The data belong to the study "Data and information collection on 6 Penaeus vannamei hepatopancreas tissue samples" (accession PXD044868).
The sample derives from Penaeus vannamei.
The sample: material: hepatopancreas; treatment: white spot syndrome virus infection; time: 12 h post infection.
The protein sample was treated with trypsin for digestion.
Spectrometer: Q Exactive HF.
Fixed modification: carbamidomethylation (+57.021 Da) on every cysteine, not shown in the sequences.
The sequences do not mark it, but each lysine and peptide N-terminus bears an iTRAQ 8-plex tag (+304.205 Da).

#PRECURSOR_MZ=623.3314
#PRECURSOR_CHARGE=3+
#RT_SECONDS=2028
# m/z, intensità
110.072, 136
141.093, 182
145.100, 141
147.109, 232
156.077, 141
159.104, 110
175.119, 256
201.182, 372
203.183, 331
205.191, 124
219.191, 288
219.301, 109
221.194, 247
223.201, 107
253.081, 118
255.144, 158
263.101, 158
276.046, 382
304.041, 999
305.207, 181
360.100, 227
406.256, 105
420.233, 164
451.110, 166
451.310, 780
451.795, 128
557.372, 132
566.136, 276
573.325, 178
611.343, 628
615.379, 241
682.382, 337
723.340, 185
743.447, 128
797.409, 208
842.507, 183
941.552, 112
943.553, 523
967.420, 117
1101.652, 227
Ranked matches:
1. RLIVDEDSEQGFR 90%
Modified residues: only the fixed ones
Molecular formula: C73[13C]7H130N23[15N]O27
Cleavages seen: 3 of 12
From protein: Acetyltransferase component of pyruvate dehydrogenase complex (C7M84_014357, A0A423STM9)
Residues: 465-477
Species: Penaeus vannamei
Order not shown by the fragments: R1-D5, E6-D7, S8-F12
Fragment assignments: 175.119 y1; 723.340 y6; 967.420 y8; 573.325 b7^2; 557.372 b2-NH3